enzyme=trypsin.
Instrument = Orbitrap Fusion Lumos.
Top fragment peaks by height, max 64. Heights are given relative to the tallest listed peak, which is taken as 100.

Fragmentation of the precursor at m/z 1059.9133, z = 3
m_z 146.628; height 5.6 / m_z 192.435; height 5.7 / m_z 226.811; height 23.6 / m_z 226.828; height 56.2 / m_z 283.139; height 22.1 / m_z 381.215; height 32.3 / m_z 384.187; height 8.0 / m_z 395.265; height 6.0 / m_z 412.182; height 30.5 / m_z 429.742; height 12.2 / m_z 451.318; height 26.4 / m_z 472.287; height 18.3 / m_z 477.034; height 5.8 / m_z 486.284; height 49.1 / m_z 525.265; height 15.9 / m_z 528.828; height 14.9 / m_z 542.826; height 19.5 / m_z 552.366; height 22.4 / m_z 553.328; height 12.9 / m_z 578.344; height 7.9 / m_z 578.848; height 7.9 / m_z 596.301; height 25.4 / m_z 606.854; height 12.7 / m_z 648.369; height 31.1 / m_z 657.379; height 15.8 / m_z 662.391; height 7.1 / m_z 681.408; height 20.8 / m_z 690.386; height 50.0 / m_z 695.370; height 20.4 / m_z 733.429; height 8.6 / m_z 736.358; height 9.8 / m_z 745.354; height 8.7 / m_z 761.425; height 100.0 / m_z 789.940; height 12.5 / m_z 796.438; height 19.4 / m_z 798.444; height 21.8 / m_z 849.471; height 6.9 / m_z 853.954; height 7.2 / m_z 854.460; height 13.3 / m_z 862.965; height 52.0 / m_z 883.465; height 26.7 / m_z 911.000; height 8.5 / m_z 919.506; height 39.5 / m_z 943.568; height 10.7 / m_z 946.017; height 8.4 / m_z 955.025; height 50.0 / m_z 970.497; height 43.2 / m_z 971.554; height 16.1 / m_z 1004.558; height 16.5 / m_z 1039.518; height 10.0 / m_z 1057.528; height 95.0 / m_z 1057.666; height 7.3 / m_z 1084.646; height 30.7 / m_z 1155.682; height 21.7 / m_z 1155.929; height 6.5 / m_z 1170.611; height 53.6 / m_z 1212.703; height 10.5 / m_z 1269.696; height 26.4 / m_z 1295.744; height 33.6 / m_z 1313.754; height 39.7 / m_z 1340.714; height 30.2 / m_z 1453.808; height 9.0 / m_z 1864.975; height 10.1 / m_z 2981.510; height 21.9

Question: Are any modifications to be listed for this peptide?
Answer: Yes, this peptide carries a TMTpro tag on the N-terminus and a TMTpro tag on K25.

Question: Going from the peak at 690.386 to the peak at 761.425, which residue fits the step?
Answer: The distance between the peaks is 71.039, which fits the residue mass of alanine (A), 71.037.

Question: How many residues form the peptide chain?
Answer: 25 residues.

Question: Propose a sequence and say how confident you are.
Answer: {"(tmtpro)-TFHAPLIAGTPGQELAVISSSDETK(tmtpro)": "99%"}

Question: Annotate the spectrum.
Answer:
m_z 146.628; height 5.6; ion ? / m_z 192.435; height 5.7; ion ? / m_z 226.811; height 23.6; ion ? / m_z 226.828; height 56.2; ion ? / m_z 283.139; height 22.1; ion int PGQ / m_z 381.215; height 32.3; ion b4++ / m_z 384.187; height 8.0; ion int TPGQ / m_z 395.265; height 6.0; ion int APLI / m_z 412.182; height 30.5; ion int PGQE / m_z 429.742; height 12.2; ion b5++ / m_z 451.318; height 26.4; ion y1 / m_z 472.287; height 18.3; ion ? / m_z 477.034; height 5.8; ion ? / m_z 486.284; height 49.1; ion b6++ / m_z 525.265; height 15.9; ion int PGQEL / m_z 528.828; height 14.9; ion ? / m_z 542.826; height 19.5; ion b7++ / m_z 552.366; height 22.4; ion y2 / m_z 553.328; height 12.9; ion b2 / m_z 578.344; height 7.9; ion b8++ / m_z 578.848; height 7.9; ion b8++ M+1 / m_z 596.301; height 25.4; ion int PGQELA / m_z 606.854; height 12.7; ion b9++ / m_z 648.369; height 31.1; ion b10-H2O++ / m_z 657.379; height 15.8; ion b10++ / m_z 662.391; height 7.1; ion a3 / m_z 681.408; height 20.8; ion y3 / m_z 690.386; height 50.0; ion b3 / m_z 695.370; height 20.4; ion ? / m_z 733.429; height 8.6; ion a4 / m_z 736.358; height 9.8; ion ? / m_z 745.354; height 8.7; ion ? / m_z 761.425; height 100.0; ion b4 / m_z 789.940; height 12.5; ion ? / m_z 796.438; height 19.4; ion y4 / m_z 798.444; height 21.8; ion b13++ / m_z 849.471; height 6.9; ion ? / m_z 853.954; height 7.2; ion b14-H2O++ / m_z 854.460; height 13.3; ion b14-NH3++ / m_z 862.965; height 52.0; ion b14++ / m_z 883.465; height 26.7; ion y5 / m_z 911.000; height 8.5; ion b15-NH3++ / m_z 919.506; height 39.5; ion b15++ / m_z 943.568; height 10.7; ion a6 / m_z 946.017; height 8.4; ion b16-H2O++ / m_z 955.025; height 50.0; ion b16++ / m_z 970.497; height 43.2; ion y6 / m_z 971.554; height 16.1; ion b6 / m_z 1004.558; height 16.5; ion b17++ / m_z 1039.518; height 10.0; ion y7-H2O / m_z 1057.528; height 95.0; ion y7 / m_z 1057.666; height 7.3; ion ? / m_z 1084.646; height 30.7; ion b7 / m_z 1155.682; height 21.7; ion b8 / m_z 1155.929; height 6.5; ion ? / m_z 1170.611; height 53.6; ion y8 / m_z 1212.703; height 10.5; ion b9 / m_z 1269.696; height 26.4; ion ? / m_z 1295.744; height 33.6; ion b10-H2O / m_z 1313.754; height 39.7; ion b10 / m_z 1340.714; height 30.2; ion y10 / m_z 1453.808; height 9.0; ion y11 / m_z 1864.975; height 10.1; ion y15 / m_z 2981.510; height 21.9; ion ?

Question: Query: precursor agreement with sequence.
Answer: The calculated m/z comes out at 1059.9144, for an error of -1.1 ppm.

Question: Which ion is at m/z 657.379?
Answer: m/z 657.379: b10++, the first 10 residues (TFHAPLIAGT), charge 2+.